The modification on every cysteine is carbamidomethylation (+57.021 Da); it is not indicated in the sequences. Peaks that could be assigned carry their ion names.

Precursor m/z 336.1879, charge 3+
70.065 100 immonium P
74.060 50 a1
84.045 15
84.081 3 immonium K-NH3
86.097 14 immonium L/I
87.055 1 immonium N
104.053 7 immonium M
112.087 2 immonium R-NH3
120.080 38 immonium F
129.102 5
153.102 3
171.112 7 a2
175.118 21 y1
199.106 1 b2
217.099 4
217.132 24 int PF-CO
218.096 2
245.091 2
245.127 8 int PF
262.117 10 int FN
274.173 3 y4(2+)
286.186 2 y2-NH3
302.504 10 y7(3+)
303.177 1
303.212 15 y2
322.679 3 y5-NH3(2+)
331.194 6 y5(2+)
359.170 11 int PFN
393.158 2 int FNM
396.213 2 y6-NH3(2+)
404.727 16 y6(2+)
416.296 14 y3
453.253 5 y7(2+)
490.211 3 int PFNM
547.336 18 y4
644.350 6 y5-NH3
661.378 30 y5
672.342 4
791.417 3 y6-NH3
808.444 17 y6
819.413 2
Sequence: TPFNMLKR
Reliability: 0.99
Other contenders: -
Modified residues: none
Elemental formula: C45H75N13O11S
Monoisotopic mass: 1005.5430 Da
Observed mass: 1005.542 Da
Order not shown by the fragments: none

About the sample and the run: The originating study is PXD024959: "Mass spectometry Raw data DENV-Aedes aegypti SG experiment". The study's record names Aedes aegypti and Dengue virus. Protease: trypsin.